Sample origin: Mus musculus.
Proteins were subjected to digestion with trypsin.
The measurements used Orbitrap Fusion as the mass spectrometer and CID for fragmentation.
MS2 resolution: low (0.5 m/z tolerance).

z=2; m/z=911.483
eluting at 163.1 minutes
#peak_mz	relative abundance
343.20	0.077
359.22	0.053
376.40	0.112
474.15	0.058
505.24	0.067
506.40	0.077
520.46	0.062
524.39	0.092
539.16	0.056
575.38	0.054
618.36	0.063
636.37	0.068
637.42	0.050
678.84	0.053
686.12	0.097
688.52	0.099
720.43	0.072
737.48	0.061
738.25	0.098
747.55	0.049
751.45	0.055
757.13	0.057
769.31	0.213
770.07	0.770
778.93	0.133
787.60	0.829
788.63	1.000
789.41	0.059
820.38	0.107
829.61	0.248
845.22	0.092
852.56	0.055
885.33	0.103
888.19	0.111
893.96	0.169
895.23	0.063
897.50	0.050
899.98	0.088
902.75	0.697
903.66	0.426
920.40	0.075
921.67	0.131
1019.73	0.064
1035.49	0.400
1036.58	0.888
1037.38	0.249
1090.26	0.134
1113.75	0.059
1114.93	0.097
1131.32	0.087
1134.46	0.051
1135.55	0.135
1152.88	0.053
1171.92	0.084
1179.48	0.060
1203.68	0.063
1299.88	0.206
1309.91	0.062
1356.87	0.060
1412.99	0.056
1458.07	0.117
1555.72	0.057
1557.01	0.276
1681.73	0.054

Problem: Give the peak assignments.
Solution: b5 = 787.60; precursor-H2O++ = 902.75; y10 = 1035.49; b4 = 688.52; y5 = 524.39; b1 = 343.20; y5-H2O = 506.40; y9 = 920.40; b8 = 1113.75; b13 = 1555.72; b3 = 575.38; b9-H2O = 1152.88; y11 = 1134.46

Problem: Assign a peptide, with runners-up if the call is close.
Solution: [+229.1629]-IMTLVDPNGQGTVTF (99%)

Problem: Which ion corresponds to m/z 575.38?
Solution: Assignment for m/z 575.38: b3, i.e. the first 3 residues (IMT), charge 1+.